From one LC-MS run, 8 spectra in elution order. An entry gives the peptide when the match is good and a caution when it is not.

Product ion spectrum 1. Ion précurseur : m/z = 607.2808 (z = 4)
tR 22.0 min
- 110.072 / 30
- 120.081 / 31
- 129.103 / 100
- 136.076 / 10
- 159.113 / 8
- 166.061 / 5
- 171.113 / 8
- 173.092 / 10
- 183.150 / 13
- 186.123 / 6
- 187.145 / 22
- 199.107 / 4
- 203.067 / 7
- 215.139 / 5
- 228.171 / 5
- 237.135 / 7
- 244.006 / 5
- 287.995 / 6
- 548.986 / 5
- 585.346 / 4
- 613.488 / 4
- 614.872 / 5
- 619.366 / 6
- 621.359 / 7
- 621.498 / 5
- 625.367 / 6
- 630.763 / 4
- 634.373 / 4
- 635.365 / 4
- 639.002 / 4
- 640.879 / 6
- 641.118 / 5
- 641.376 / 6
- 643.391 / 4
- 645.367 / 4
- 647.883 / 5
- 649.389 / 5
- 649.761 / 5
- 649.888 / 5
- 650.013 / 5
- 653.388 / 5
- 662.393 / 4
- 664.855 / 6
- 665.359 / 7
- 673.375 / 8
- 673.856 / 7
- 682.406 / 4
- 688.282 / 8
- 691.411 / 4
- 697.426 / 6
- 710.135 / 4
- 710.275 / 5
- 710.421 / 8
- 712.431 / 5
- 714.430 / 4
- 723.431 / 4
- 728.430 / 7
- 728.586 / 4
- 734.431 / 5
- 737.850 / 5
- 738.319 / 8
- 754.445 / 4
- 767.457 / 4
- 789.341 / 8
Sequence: none found
Precursor neutral mass: 2425.094 Da

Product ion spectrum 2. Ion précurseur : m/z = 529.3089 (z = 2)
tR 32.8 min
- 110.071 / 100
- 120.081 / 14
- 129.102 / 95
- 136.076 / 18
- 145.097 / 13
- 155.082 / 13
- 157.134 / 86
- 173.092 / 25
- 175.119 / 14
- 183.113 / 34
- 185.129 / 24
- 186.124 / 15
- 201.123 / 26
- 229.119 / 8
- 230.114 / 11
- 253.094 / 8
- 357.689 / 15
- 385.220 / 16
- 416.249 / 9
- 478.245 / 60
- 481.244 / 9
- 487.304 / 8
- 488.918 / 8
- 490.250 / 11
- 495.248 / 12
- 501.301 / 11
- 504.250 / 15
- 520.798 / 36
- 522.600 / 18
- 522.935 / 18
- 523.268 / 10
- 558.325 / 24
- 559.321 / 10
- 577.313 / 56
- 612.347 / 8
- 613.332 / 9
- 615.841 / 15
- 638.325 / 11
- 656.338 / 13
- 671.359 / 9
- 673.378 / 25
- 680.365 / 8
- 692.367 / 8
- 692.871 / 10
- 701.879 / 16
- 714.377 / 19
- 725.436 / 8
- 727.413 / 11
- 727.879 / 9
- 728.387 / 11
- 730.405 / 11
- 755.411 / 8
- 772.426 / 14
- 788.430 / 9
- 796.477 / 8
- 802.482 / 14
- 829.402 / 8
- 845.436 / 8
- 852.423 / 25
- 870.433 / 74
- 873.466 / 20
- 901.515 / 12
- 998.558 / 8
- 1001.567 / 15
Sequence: RLDVQLASR, 0.90
Chemical formula: C44H80N16O14
Monoisotopic mass: 1056.6040 Da
Intensity explained: 9%
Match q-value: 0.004
Precursor neutral mass: 1056.603 Da
Ion assignments: 175.119 -> y1+, 385.220 -> b3+, 520.798 -> precursor-NH3++, 612.347 -> b5+, 725.436 -> b6+, 788.430 -> y7+, 796.477 -> b7+, 901.515 -> y8+
Likely interfering peptide: EAERIGVDHVARMT, 3+, precursor 528.60. Ions: 478.245 -> y4+, 577.313 -> y5+, 656.338 -> b6+, 714.377 -> y6+, 755.411 -> b7+, 829.402 -> y7+, 870.433 -> b8+

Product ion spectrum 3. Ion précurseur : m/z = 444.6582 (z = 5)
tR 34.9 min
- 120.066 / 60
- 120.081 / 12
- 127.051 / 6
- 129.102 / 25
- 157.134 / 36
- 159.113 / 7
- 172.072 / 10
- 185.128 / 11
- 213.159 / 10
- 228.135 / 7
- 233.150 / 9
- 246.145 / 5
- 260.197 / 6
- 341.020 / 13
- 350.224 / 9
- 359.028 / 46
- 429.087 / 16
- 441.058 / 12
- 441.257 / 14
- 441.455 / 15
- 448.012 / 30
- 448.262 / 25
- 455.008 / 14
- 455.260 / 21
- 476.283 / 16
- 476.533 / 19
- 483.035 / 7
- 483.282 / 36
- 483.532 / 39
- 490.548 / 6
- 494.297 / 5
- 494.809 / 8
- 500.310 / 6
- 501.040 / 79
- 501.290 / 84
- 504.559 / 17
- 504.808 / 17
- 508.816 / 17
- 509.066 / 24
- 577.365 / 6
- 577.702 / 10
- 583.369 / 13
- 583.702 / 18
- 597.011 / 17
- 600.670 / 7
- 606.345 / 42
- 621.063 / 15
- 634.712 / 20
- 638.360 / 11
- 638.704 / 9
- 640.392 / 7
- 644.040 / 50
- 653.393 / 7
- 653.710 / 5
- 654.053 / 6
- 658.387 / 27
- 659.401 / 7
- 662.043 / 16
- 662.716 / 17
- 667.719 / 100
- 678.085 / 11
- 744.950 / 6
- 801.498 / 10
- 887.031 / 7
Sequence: unidentified
Precursor neutral mass: 2218.255 Da

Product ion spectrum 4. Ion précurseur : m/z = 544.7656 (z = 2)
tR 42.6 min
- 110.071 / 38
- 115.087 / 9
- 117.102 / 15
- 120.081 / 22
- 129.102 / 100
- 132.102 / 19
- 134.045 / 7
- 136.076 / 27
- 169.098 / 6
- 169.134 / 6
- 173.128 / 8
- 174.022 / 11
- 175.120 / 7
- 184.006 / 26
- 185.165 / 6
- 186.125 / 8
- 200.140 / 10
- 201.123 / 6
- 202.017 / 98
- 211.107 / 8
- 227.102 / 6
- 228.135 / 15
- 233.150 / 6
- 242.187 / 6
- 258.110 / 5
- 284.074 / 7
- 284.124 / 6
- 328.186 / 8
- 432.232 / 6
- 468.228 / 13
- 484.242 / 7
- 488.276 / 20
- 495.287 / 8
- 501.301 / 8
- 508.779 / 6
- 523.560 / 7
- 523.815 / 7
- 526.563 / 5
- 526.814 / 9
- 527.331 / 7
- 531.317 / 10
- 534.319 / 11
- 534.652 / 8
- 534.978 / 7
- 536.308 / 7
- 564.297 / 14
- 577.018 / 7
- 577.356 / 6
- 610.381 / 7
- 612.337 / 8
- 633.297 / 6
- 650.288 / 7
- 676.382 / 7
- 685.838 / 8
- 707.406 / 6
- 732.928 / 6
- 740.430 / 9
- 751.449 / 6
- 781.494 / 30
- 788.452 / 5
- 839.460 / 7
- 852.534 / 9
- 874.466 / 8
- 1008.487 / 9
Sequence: not identified
Precursor neutral mass: 1087.517 Da

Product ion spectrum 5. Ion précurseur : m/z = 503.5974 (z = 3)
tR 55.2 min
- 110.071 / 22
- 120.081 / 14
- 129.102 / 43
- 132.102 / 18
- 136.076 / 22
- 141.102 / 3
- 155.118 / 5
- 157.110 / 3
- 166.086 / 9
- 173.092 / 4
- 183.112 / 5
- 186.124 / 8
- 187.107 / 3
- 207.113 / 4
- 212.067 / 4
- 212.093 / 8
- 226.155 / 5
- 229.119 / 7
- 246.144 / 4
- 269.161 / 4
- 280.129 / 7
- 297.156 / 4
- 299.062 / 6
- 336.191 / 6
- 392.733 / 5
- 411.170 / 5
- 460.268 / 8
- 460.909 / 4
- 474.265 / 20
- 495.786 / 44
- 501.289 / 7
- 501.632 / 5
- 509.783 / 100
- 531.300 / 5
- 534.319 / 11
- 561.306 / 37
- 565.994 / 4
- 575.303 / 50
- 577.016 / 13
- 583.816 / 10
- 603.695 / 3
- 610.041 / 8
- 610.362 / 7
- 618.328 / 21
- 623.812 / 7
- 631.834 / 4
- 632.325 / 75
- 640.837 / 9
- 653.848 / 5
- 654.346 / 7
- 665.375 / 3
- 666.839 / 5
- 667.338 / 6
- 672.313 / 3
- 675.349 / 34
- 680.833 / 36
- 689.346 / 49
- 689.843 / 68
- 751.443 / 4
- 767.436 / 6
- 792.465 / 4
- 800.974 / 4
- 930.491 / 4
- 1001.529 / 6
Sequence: RAWTRLYAMNNI, 0.99
Chemical formula: C67H105N21O17S
Monoisotopic mass: 1507.7718 Da
Intensity explained: 53%
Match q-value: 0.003
Precursor neutral mass: 1507.770 Da
Ion assignments: 132.102 -> y1+, 136.076 -> immonium Y, 229.119 -> y2-NH3+, 246.144 -> y2+, 336.191 -> b5++, 392.733 -> b6++, 474.265 -> b7++, 509.783 -> b8++, 575.303 -> b9++, 623.812 -> b10-NH3++, 632.325 -> b10++, 654.346 -> b5-NH3+, 680.833 -> b11-NH3++, 689.346 -> b11++, 689.843 -> b11++ M+1, 767.436 -> b6-NH3+, 930.491 -> b7-NH3+, 1001.529 -> b8-NH3+

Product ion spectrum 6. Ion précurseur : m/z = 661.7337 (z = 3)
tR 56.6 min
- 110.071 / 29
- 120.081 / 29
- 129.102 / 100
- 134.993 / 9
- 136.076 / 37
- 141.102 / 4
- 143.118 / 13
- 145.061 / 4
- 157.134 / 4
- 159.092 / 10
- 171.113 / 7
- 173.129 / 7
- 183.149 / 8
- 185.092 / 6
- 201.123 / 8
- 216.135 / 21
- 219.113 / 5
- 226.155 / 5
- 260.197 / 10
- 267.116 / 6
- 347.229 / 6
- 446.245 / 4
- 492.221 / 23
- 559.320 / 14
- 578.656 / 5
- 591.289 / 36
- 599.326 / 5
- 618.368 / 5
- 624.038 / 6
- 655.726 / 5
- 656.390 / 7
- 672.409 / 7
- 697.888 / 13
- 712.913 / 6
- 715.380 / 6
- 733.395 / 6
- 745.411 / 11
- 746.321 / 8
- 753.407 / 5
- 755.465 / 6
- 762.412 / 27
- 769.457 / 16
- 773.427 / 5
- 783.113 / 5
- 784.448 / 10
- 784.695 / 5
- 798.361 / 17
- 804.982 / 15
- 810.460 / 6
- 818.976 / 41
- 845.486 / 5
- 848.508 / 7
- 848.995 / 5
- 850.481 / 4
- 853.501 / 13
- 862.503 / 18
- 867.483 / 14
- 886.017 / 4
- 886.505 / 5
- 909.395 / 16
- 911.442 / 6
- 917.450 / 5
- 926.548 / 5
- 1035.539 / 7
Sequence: no reliable match
Precursor neutral mass: 1982.179 Da

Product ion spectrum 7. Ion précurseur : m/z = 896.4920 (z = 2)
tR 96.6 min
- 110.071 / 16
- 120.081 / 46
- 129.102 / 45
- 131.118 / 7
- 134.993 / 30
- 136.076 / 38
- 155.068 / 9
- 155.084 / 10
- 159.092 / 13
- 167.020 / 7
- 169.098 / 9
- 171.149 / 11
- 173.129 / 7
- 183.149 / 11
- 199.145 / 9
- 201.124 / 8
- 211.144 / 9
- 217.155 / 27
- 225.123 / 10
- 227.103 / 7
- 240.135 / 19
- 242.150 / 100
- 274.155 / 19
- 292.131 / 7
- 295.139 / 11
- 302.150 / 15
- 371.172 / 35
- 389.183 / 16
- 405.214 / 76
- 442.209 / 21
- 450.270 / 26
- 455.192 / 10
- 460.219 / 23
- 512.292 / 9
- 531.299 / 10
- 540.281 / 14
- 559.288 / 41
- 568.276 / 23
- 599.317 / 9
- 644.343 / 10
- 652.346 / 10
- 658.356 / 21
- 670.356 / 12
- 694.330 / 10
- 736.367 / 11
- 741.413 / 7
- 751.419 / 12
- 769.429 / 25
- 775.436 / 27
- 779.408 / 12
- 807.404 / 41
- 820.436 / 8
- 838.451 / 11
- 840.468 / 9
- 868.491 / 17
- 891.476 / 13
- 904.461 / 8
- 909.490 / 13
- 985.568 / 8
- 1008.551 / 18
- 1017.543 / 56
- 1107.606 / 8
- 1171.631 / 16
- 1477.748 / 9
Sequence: IQYYPAAPLPGFSAVVV, 0.98
Chemical formula: C88H130N18O22
Monoisotopic mass: 1790.9607 Da
Intensity explained: 58%
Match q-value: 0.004
Precursor neutral mass: 1790.969 Da
Ion assignments: 120.081 -> immonium F, 136.076 -> immonium Y, 169.098 -> PA internal, 183.149 -> PL-CO internal, 199.145 -> y2-H2O+, 211.144 -> PL internal, 217.155 -> y2+, 225.123 -> b2-NH3+, 240.135 -> PAA internal, 242.150 -> b2+, 292.131 -> QY internal, 302.150 -> PGF internal, 389.183 -> PGFS internal, 405.214 -> b3+, 450.270 -> PAAPL internal, 455.192 -> QYY internal, 460.219 -> PGFSA internal, 540.281 -> a4+, 559.288 -> PGFSAV internal, 568.276 -> b4+, 599.317 -> PLPGFS internal, 736.367 -> b6+, 775.436 -> y8+, 779.408 -> a7+, 807.404 -> b7+, 904.461 -> b8+, 985.568 -> y10+, 1017.543 -> b9+

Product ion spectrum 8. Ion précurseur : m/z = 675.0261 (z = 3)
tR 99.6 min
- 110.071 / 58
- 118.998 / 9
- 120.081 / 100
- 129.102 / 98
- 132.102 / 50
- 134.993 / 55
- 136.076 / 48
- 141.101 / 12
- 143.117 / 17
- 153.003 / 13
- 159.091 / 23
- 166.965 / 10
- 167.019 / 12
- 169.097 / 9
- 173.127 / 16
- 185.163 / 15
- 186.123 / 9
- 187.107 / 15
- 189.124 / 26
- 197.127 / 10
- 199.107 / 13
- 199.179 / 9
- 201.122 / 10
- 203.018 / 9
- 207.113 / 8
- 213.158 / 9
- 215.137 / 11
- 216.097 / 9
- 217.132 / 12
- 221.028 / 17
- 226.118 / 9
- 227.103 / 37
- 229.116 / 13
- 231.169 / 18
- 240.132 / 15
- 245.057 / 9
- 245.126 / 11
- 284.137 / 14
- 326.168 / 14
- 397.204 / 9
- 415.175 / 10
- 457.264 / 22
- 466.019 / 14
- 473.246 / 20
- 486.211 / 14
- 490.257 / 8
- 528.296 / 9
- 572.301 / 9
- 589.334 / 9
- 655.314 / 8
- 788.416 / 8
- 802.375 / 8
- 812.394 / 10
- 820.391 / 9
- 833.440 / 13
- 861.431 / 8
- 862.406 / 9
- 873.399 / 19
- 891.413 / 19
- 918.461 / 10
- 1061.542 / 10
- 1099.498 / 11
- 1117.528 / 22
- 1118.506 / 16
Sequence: unidentified
Precursor neutral mass: 2022.056 Da

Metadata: The study's record names Escherichia coli and Homo sapiens. No protease was added before measurement. Instrument = Orbitrap Exploris 480; fragmentation = HCD.